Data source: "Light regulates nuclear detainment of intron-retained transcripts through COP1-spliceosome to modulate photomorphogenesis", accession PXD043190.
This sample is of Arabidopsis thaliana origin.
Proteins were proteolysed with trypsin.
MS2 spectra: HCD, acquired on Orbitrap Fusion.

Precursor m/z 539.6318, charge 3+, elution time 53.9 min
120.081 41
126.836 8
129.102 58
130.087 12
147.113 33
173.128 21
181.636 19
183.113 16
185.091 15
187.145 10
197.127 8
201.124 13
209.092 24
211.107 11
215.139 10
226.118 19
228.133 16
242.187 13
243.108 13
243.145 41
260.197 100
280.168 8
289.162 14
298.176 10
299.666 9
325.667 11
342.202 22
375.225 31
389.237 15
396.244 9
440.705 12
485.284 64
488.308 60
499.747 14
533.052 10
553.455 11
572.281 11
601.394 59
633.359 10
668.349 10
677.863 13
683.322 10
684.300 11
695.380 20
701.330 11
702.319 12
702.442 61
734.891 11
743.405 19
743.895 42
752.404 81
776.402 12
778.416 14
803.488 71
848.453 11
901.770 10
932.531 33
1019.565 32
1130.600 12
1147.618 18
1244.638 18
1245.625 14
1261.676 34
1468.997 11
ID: INKNQSETTLLDLK (99%)
Modified residues: none; Precursor mass error: -2.8 ppm; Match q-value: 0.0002
Fragment matches:
147.113  y1
260.197  y2
375.225  y3
488.308  y4
601.394  y5
702.442  y6
803.488  y7
932.531  y8
1019.565  y9
1147.618  y10
1261.676  y11
695.380  y12^2+
752.404  y13^2+
228.133  b2
299.666  b5^2+
129.102  y1-H2O
130.087  y1-NH3
242.187  y2-H2O
1130.600  y10-NH3
1244.638  y11-NH3
743.405  y13-H2O^2+
743.895  y13-NH3^2+
211.107  b2-NH3
499.747  b9-H2O^2+
187.145  internal-TL-CO
197.127  internal-TL-H2O
215.139  internal-TL
243.108  internal-NQ
243.145  internal-NK
342.202  internal-LLD